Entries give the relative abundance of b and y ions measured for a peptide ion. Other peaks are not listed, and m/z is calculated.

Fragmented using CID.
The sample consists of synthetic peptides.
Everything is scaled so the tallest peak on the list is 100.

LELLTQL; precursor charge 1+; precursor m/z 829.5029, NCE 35
698.4083=100 = b6
570.3497=29 = b5
587.3763=21 = y5
361.2082=16 = y3
469.3021=15 = b4
716.4189=13 = y6
356.2180=10 = b3
474.2922=10 = y4
243.1339=4 = b2
260.1605=2 = y2

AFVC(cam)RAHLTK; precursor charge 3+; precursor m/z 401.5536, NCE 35
492.7740=100 = y8²⁺
443.2398=10 = y7²⁺
566.3082=10 = y9²⁺
219.1128=8 = b2
363.2245=2 = y6²⁺
421.7081=2 = b7²⁺
528.7740=2 = b9²⁺
361.2445=1 = y3
478.2119=1 = b4

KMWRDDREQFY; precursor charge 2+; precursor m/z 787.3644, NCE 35
742.3519=100 = y5
857.3788=93 = y6
832.3770=87 = b6
717.3501=84 = b5
696.8275=66 = b10²⁺
723.3170=24 = y10²⁺
972.4058=24 = y7
623.2933=21 = b9²⁺
559.2640=20 = b8²⁺
602.3231=16 = b4
657.7968=16 = y9²⁺
494.7427=11 = b7²⁺
586.2507=8 = y4
1117.5208=7 = b8
988.4781=6 = b7
564.7571=4 = y8²⁺
329.1496=3 = y2
486.7065=2 = y7²⁺

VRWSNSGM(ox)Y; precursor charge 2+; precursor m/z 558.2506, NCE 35
467.7136=100 = b8²⁺
860.3243=58 = y7
934.4200=53 = b8
643.3311=42 = b5
256.1768=35 = b2
473.1701=34 = y4
730.3631=31 = b6
787.3846=23 = b7
529.2881=22 = b4
329.1166=17 = y2
182.0812=14 = y1
587.2130=12 = y5
386.1380=11 = y3
442.2561=11 = b3
508.7164=9 = y8²⁺
674.2450=7 = y6
394.1959=4 = b7²⁺
265.1477=3 = b4²⁺

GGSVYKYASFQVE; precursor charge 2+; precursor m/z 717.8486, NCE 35
644.3220=100 = b12²⁺
826.4094=46 = b8
594.7878=44 = b11²⁺
1188.5684=43 = b11
1060.5098=33 = b10
609.2878=30 = y5
913.4414=26 = b9
592.3090=24 = b6
522.2559=18 = y4
1134.5466=18 = y9
971.4833=16 = y8
660.8271=13 = y11²⁺
375.1874=12 = y3
843.3883=12 = y7
247.1288=11 = y2
680.3250=11 = y6
755.3723=11 = b7
689.3379=10 = y12²⁺
617.3112=8 = y10²⁺
464.2140=7 = b5
1287.6368=5 = b12
301.1506=3 = b4
567.7769=3 = y9²⁺
457.2243=1 = b9²⁺

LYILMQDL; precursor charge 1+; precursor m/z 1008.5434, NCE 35
877.4488=100 = b7
762.4219=66 = b6
634.3633=63 = b5
619.3120=27 = y5
390.2387=24 = b3
732.3961=24 = y6
503.3228=22 = b4
506.2279=21 = y4
375.1874=12 = y3
895.4594=4 = y7